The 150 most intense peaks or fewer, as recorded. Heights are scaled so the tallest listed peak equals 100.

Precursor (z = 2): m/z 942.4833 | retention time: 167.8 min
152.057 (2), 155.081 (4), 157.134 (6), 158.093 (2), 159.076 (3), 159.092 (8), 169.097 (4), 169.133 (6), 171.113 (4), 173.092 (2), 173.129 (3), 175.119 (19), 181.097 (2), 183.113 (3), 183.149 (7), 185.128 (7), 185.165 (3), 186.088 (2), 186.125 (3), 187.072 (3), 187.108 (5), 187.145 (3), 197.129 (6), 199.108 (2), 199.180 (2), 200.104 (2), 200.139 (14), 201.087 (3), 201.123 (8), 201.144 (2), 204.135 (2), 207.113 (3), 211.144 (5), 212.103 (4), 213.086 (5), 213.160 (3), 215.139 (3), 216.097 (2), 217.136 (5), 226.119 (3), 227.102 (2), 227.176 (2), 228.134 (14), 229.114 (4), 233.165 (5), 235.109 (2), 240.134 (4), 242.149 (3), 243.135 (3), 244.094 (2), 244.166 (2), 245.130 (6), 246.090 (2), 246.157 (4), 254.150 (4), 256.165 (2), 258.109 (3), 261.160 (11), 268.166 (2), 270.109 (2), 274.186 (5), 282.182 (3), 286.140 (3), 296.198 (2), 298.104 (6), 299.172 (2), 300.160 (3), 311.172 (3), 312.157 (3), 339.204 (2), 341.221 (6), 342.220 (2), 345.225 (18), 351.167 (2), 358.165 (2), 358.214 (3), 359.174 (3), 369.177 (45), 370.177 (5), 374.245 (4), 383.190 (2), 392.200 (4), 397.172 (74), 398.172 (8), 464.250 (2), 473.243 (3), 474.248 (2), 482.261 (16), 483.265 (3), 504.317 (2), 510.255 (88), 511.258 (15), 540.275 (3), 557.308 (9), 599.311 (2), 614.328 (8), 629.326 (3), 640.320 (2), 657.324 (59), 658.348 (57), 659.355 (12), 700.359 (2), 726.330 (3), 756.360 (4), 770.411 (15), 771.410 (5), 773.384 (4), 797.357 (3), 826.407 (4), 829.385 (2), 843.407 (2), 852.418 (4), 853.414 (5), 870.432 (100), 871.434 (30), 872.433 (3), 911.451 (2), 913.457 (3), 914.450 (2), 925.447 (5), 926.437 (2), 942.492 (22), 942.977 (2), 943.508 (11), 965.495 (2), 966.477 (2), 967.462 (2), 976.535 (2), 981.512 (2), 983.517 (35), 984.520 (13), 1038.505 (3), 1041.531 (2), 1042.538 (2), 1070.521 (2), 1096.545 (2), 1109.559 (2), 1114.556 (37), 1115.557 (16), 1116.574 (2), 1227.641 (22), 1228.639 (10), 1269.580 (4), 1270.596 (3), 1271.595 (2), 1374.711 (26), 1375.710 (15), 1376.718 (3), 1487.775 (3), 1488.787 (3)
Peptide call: (-17.03)-QADVIFLMLPDTPDVAR
Certainty: confident, 99%
Next best: none
Elemental formula: C85H134N20O26S
Error: +1.1 ppm
Intensity explained: 74%
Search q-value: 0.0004
Source protein: Tartronate semialdehyde reductase (garR, Q1LMW1)
Measured neutral mass: 1882.952 Da
Assigned peaks: y1 (175.119); y2 (246.157); y3 (345.225); y5 (557.308); y6 (658.348); y7 (773.384); y8 (870.432); y9 (983.517); y10 (1114.556); y11 (1227.641); y11 2+ (614.328); y12 (1374.711); b3 (298.104); b4 (397.172); b5 (510.255); b6 (657.324); b7 (770.411); y1-NH3 (158.093); y5-NH3 (540.275); y7-NH3 (756.360); y8-H2O (852.418); y8-NH3 (853.414); y10-H2O (1096.545); a2 (155.081); a3 (270.109); a4 (369.177); a5 (482.261); a6 (629.326); internal AD-CO (159.076); internal VA (171.113); internal TP-H2O (181.097); internal LP-CO (183.149); internal VI-CO (185.165); internal AD (187.072); internal TP (199.108); internal LP (211.144); internal PD (213.086); internal VI (213.160); internal LM-CO (217.136); internal IF-CO (233.165); internal LM (245.130); internal IF (261.160); internal ADV (286.140); internal PDV (312.157); internal LML (358.214); internal IFL (374.245); internal PDVA (383.190); internal FLM (392.200); a4 M+1 (370.177); b4 M+1 (398.172); a5 M+1 (483.265); b5 M+1 (511.258); y6 M+1 (659.355); b7 M+1 (771.410); y8 M+1 (871.434); y8 M+2 (872.433); y9 M+1 (984.520); y10 M+1 (1115.557); y11 M+1 (1228.639); y12 M+1 (1375.710); y12 M+2 (1376.718)

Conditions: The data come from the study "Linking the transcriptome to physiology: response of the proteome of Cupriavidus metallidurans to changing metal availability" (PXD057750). Sample source (organism): Cupriavidus metallidurans CH34. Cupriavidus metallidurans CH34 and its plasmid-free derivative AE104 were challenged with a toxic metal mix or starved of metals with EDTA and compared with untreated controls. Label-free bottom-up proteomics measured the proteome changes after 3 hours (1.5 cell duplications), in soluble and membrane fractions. Recorded for this sample: medium: Tris-buffered mineral salt medium with sodium gluconate. Cleaved with trypsin. Run on Orbitrap Exploris 480, fragmented with HCD.